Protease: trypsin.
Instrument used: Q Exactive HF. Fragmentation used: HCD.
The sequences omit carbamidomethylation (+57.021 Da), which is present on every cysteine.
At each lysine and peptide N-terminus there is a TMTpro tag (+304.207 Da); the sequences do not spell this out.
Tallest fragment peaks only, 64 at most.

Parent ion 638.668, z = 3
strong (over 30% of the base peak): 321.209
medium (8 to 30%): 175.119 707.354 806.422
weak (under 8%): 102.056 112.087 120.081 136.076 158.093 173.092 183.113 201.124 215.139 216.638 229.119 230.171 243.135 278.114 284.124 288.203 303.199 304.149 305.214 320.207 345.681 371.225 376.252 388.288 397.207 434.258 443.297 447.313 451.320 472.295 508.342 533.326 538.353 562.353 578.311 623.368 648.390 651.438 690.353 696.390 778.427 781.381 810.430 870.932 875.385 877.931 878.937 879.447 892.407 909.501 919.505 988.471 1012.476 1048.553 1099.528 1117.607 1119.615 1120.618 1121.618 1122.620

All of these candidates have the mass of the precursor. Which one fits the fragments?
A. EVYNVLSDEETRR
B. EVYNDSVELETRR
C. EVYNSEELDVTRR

A, peptide EVYNVLSDEETRR.

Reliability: 99%
Marked peaks: imm. E = 102.056, imm. R-NH3 = 112.087, imm. Y = 136.076, y1-NH3 = 158.093, y1 = 175.119, y3^2+ = 216.638, intact tag = 305.214, y5^2+ = 345.681, b1 = 434.258, b2 = 533.326, y5 = 690.353, b3 = 696.390, b4 = 810.430, y7-NH3 = 875.385, y7 = 892.407, b5 = 909.501, y8-NH3 = 988.471